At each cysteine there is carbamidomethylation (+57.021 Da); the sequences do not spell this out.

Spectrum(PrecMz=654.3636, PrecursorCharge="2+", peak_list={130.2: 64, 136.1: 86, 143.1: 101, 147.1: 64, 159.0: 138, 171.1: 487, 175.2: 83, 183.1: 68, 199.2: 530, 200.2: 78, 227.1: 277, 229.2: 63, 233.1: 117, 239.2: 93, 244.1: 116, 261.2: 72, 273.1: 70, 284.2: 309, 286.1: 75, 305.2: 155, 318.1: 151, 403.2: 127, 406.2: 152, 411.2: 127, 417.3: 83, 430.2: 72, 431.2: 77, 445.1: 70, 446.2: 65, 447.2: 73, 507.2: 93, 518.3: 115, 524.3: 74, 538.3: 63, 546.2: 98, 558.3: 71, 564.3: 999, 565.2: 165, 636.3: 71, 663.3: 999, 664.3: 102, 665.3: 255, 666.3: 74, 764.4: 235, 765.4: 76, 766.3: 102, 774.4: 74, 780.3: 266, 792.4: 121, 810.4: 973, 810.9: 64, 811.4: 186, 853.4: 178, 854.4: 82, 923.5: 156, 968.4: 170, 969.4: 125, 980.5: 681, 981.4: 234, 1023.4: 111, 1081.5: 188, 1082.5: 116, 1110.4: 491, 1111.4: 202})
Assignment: LLIDSGANLTYK (0.99)
Chemical formula: C59H98N14O19
Mass error: -0.5 ppm
Matched intensity: 25%
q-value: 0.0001
Source protein: Ankyrin (Tery_1000, Q117E6)
Species: Trichodesmium erythraeum
Neutral mass: 1306.713 Da
Fragment assignments:
- 980.5: b10-H2O
- 199.2: a2
- 227.1: b2
- 981.4: b10-H2O+i
- 1081.5: y10
- 853.4: y8
- 968.4: y9
- 411.2: y3
- 969.4: y9+i
- 1082.5: y10+i
- 766.3: y7
- 507.2: y4-NH3
- 136.1: imm Y
- 854.4: y8+i
- 147.1: y1

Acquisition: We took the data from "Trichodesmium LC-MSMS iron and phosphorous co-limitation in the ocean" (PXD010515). Species of origin: Trichodesmium erythraeum IMS101. Experimental condition: strain: IMS101. Cleavage enzyme: trypsin. Acquisition was done on Orbitrap Fusion. Fragment m/z values are accurate only to about 0.5.